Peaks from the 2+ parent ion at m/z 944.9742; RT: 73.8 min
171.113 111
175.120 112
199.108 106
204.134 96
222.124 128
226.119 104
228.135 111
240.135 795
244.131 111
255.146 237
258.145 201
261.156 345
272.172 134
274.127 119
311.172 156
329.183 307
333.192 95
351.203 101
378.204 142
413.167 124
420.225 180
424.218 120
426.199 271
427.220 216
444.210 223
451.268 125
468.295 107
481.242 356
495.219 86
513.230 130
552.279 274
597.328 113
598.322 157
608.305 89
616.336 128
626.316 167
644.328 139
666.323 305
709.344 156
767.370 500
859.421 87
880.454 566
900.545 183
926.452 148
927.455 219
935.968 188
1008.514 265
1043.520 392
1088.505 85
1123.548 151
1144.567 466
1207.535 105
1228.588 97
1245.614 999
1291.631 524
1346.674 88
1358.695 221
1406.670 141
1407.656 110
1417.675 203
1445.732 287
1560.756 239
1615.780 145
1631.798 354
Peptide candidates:
1) EKADSITTYLTNAGYNK 99%
PTMs: none
Chemical formula: C82H129N21O30
Calculated mass: 1887.9214 Da
Precursor error: +6.6 ppm
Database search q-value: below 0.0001
Identified fragments: y11 = 1245.614, b2-18 = 240.135, y8 = 880.454, y7 = 767.370, y10 = 1144.567, y9 = 1043.520, y4 = 481.242, y15 = 1631.798, y2 = 261.156, b3 = 329.183, y6 = 666.323, y13 = 1445.732, y5 = 552.279, b4-18 = 426.199, y14 = 1560.756, b4 = 444.210, y12 = 1358.695, b2 = 258.145, precursor-18^2 = 935.968, b6-18 = 626.316, b3-18 = 311.172, int TYL = 378.204, b6 = 644.328, b5-18 = 513.230, a6 = 616.336, y3 = 424.218, y2-17 = 244.131, y11-17 = 1228.588

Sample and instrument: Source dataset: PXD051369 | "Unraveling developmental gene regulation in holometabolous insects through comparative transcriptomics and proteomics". Species of origin: Bombyx mori. Sample details: material: whole animal; time: pupa, day 3 post-pupation; stage: pupa. Protein digestion was performed with trypsin. How were the spectra acquired? On Orbitrap Exploris 480, using HCD.